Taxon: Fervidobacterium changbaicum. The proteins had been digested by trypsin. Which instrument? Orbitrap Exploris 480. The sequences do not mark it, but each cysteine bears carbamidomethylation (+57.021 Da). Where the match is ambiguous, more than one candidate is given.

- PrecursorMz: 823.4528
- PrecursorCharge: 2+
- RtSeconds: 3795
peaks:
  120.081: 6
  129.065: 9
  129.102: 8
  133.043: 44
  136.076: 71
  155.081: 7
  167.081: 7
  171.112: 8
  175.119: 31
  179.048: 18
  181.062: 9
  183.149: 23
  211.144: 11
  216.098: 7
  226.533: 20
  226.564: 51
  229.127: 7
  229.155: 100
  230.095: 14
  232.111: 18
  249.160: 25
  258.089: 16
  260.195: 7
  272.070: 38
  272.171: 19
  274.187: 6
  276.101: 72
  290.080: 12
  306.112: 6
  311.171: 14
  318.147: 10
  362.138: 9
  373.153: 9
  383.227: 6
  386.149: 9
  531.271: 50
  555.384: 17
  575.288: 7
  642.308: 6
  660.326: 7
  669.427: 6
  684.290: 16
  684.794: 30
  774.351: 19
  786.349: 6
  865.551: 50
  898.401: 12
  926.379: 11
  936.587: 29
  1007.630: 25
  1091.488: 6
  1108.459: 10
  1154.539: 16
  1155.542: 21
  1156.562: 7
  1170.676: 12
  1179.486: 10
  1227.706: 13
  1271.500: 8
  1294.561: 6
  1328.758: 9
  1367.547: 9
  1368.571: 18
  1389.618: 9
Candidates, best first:
#1 IGM(+15.99)TGYAAPVNPVVIK (high)
Monoisotopic mass: 1644.8909 Da
Mass error: +0.1 ppm
Backbone bonds with an ion: 10 of 15
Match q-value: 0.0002
Neutral mass: 1644.891 Da
Fragment assignments:
y2 260.20
y5 555.38
y6 669.43
y8 865.55
y9 936.59
y10 1007.63
y11 1170.68
y12 1227.71
y13 1328.76
b2 171.11
b3 318.15
y1-H2O 129.10
int GM(+15.99)T 306.11
int PVN 311.17
imm Y 136.08